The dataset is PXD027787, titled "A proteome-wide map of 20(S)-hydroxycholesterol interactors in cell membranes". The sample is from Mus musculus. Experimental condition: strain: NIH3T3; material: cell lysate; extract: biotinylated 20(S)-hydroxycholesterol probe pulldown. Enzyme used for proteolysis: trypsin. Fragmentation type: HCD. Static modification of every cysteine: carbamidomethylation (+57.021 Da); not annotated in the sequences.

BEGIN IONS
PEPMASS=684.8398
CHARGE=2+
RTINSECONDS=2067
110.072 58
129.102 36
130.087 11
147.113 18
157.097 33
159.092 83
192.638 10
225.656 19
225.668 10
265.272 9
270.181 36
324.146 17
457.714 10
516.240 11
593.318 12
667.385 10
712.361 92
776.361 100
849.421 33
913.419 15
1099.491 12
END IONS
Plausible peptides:
1. [+43.0058]-LLWHPVM[+15.9949]NGDK: 85%
Molecular formula: C61H93N17O17S | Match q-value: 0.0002 | Protein: Myoferlin (Myof, Q69ZN7) | Protein positions: 1235-1245 | Observed mass: 1367.665 Da | Residues whose order the peaks leave open: P5-D10
Peak labels: {"110.07": "immonium H", "129.10": "a1", "130.09": "y1-NH3", "147.11": "y1", "157.10": "b1", "159.09": "immonium W", "270.18": "b2", "324.15": "internal WH", "516.24": "y5-CH4SO", "593.32": "b4", "712.36": "y7-CH4SO", "776.36": "y7", "849.42": "y8-CH4SO", "913.42": "y8", "1099.49": "y9"}